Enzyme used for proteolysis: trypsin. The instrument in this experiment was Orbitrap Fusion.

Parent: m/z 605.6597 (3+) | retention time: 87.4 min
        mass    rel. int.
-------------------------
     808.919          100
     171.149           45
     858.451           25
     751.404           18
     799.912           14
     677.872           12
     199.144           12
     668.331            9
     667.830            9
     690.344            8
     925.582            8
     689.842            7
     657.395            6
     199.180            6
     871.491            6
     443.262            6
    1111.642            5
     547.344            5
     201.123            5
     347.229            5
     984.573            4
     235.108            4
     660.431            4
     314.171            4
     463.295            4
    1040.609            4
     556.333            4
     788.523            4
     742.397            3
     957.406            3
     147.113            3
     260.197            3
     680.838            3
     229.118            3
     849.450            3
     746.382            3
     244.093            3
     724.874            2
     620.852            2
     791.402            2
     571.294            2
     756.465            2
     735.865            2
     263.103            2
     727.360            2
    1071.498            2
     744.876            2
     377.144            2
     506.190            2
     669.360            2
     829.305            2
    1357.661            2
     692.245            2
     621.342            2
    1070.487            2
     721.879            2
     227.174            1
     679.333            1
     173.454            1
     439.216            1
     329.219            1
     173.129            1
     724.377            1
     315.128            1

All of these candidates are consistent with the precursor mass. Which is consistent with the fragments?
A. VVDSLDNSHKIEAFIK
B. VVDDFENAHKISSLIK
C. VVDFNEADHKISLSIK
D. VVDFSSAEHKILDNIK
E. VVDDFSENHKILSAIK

C, sequence VVDFNEADHKISLSIK.

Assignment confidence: 99%
Assigned peaks: y(1) = 147.11, a(2) = 171.15, IS-CO internal = 173.13, b(2) = 199.14, IS internal = 201.12, DF-CO internal = 235.11, NE internal = 244.09, y(2) = 260.20, DF internal = 263.10, b(3) = 314.17, NEA internal = 315.13, y(3)-H2O = 329.22, y(3) = 347.23, DFN internal = 377.14, y(8)²⁺ = 463.30, DFNE internal = 506.19, y(5) = 547.34, y(10)²⁺ = 556.33, y(11)²⁺ = 620.85, y(6) = 660.43, y(12)-NH3²⁺ = 669.36, y(12)²⁺ = 677.87, y(13)-H2O²⁺ = 742.40, y(13)²⁺ = 751.40, y(7) = 788.52, y(14)-H2O²⁺ = 799.91, y(14)²⁺ = 808.92, y(15)-H2O²⁺ = 849.45, y(15)²⁺ = 858.45, y(8) = 925.58, y(9) = 1040.61, y(10) = 1111.64